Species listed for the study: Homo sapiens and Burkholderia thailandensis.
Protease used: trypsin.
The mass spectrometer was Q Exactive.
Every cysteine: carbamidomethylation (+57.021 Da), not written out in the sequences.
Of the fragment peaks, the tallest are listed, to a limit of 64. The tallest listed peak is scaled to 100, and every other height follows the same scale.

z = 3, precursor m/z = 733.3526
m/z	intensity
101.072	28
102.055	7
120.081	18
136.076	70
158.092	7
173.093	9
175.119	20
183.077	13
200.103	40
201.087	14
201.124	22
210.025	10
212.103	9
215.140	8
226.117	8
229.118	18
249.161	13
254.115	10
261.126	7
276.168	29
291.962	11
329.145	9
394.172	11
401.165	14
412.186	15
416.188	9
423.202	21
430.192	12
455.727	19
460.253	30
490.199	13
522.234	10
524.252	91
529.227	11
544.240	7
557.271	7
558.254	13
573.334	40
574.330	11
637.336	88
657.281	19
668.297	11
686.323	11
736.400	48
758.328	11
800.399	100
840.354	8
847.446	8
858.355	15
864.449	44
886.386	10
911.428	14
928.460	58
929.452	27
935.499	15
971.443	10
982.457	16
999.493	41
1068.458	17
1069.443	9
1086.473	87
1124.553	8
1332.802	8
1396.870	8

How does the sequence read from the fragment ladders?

Converting the precursor at m/z 733.3526 (3+) to neutral mass gives 2197.036 Da.

y series, read from the C-terminus, beginning at water plus a proton (19.018):
y1 175.119: +156.101 = R
y2 276.168: +101.049 = T
y3 423.202: +147.034 = M(+15.99)
y4 524.252: +101.050 = T
y5 637.336: +113.084 = L/I
y6 800.399: +163.063 = Y
y7 928.460: +128.061 = Q
y8 999.493: +71.033 = A
Subtracting the last y ion from MH+: 1198.55 = an unread stretch

Reading from the N-terminal end, the b series starts at a proton (1.007):
b2 201.087: +200.080 = possibly A + E (order not shown)
b(n) 329.145: +128.058 = possibly Q, or A + G (order not shown)
b(n) 430.192: +101.047 = T
b(n) 558.254: +128.062 = Q
b(n) 686.323: +128.069 = Q
b(n) 858.355: +172.032 = possibly D + G (order not shown)
b(n) 971.443: +113.088 = L/I
b(n) 1086.473: +115.030 = D

Between the cleavages of b 1086.473 and y 999.493, by the precursor mass: 113.08 = L/I

What the steps support is [200.080 Da][128.058 Da]TQQ[172.032 Da]LDLAQYLTM[+15.9949]TR; they leave the rest open. L stands for leucine or isoleucine, which have the same mass.

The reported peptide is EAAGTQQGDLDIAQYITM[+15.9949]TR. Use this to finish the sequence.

Gap 200.080 -> EA (200.080)
Gap 128.058 -> AG (128.059)
Gap 172.032 -> GD (172.048)
Calculated mass 2197.032 Da; observed 2197.036 Da.

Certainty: confident, 99%
What each peak is:
m/z 175.12: y1
m/z 276.17: y2
m/z 423.20: y3
m/z 212.10: y3++
m/z 524.25: y4
m/z 637.34: y5
m/z 800.40: y6
m/z 928.46: y7
m/z 999.49: y8
m/z 201.09: b2
m/z 329.15: b4
m/z 430.19: b5
m/z 558.25: b6
m/z 686.32: b7
m/z 858.36: b9
m/z 971.44: b10
m/z 1086.47: b11
m/z 158.09: y1-NH3
m/z 460.25: y4-CH4SO
m/z 573.33: y5-CH4SO
m/z 736.40: y6-CH4SO
m/z 911.43: y7-NH3
m/z 455.73: y7-H2O++
m/z 935.50: y8-CH4SO
m/z 982.46: y8-NH3
m/z 183.08: b2-H2O
m/z 254.12: b3-H2O
m/z 412.19: b5-H2O
m/z 668.30: b7-H2O
m/z 840.35: b9-H2O
m/z 1068.46: b11-H2O
m/z 1069.44: b11-NH3
m/z 102.06: a1
m/z 173.09: a2
m/z 200.10: int(AQ)
m/z 201.12: int(DL-CO)
m/z 215.14: int(IT)
m/z 229.12: int(DL)
m/z 401.17: int(GDLD)
m/z 101.07: Q immonium
m/z 136.08: Y immonium